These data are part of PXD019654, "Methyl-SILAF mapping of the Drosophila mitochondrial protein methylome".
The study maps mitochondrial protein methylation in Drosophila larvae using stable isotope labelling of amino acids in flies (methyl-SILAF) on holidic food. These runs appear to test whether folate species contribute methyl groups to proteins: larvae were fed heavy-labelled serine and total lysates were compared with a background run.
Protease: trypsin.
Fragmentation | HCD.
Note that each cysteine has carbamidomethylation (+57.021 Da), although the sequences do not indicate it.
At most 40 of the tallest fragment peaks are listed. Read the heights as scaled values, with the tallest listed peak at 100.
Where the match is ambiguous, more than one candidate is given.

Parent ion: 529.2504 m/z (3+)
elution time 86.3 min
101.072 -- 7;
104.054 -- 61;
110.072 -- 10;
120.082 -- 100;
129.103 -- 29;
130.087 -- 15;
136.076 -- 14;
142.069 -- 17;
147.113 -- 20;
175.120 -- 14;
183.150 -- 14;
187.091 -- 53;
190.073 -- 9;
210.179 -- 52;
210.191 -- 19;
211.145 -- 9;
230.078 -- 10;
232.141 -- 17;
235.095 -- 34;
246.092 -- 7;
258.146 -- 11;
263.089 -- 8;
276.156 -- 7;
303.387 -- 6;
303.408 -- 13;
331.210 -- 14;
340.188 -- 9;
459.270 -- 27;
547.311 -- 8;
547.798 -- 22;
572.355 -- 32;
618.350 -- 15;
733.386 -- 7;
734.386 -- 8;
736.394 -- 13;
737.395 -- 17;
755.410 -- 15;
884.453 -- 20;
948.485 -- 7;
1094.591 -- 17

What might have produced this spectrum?
MMNDPLEHATGIEK 99%

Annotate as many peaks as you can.
104.054 = imm(M), 235.095 = a2, 129.103 = y1-H2O, 547.798 = y10^2, 147.113 = y1, 884.453 = y8, 1094.591 = y10, 737.395 = y7-H2O, 755.410 = y7, 618.350 = y6, 130.087 = y1-NH3, 258.146 = y2-H2O, 110.072 = imm(H), 340.188 = internal PLE, 263.089 = b2, 547.311 = y5, 276.156 = y2